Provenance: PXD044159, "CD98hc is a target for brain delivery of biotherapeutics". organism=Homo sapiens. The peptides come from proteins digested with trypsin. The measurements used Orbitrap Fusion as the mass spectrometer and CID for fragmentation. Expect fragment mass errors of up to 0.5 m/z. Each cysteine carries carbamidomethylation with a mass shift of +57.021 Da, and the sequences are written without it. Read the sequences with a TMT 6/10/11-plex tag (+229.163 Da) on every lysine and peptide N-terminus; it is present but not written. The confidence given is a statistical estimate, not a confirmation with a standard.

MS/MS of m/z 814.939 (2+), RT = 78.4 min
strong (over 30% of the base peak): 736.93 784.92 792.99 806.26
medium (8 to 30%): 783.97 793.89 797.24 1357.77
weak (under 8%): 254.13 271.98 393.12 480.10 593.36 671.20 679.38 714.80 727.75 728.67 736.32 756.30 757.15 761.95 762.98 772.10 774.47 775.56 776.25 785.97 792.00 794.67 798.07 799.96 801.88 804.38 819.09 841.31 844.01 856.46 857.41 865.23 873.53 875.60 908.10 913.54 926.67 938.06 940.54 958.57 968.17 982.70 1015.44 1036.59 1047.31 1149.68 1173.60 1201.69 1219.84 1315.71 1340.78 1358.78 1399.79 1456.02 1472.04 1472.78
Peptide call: YSLYTTGWRPR
Posterior probability: 0.99
Alternatives: none in contention
Modified residues: only the fixed ones | Molecular formula: C73[13C]4H114N19[15N]O19 | Calculated mass: 1627.8674 Da | Cleavages seen: 9 of 10 | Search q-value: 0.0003 | From protein: EMILIN-3 (EMILIN3, Q9NT22) | Location: 39-49 | Protein's organism: Homo sapiens | Order not fixed by the main ion series: P10-R11
Fragment matches:
- y2 +PR, 271.98
- y7, 873.53
- y8 +Y, 1036.59
- y9 +L, 1149.68
- b1 +Y, 393.12
- b2 +S, 480.10
- b3 +L, 593.36
- b4 +Y, 756.30
- b5 +T, 857.41
- b6 +T, 958.57
- b7 +G, 1015.44
- b8 +W, 1201.69
- b9 +R, 1357.77
- y2-H2O, 254.13
- b6-H2O, 940.54
- a8, 1173.60
- p-H2O++, 806.26
- b9 M+1, 1358.78